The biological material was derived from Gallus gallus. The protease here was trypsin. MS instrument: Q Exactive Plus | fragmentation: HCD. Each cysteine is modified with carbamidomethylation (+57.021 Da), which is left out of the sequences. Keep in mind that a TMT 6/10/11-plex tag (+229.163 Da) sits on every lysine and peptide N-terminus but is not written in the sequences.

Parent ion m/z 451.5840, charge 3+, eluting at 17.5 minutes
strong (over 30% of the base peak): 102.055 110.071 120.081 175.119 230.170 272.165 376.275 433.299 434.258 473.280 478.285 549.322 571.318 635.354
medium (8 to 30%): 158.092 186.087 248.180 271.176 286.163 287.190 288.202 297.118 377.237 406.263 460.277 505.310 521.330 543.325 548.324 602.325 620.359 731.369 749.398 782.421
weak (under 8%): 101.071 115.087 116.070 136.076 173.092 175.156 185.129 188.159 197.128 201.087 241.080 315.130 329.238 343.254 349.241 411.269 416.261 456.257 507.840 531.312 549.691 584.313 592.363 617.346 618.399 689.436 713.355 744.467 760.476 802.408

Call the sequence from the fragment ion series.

The precursor ion (m/z 451.5840, charge 3+) has a neutral mass of 1351.730 Da.

y series, C-terminal residue first, counted from water plus a proton (19.018):
y1 376.275: +357.257 = K(+229.16)
y2 433.299: +57.024 = G
y3 548.324: +115.025 = D
y4 635.354: +87.030 = S
y5 782.421: +147.067 = F
From the last y ion to the intact peptide (MH+): 570.32 = an unread stretch

b ions, from the N-terminus, starting at a proton (1.007):
b1 287.190: +286.183 = G with the terminal +229.16
b2 434.258: +147.068 = F
b3 571.318: +137.060 = H

The matched sequence, GFHFSDGK, has a theoretical mass of 1351.729 Da.

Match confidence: near certain
Labelled peaks:
120.081  F immonium
110.071  H immonium
434.258  b2
230.170  tag ion
433.299  y2
635.354  y4
376.275  y1
571.318  b3
406.263  a2
286.163  b3²⁺
548.324  y3
543.325  a3
287.190  b1
782.421  y5
617.346  y4-H2O
Probably co-isolated: FTAAEEGQLR/3 at m/z 450.91, with y1 175.119, y2 288.202, y3 416.261, y4 473.280, b2 478.285, b3 549.322, y5 602.325, b4 620.359, y6 731.369, b5 749.398, y7 802.408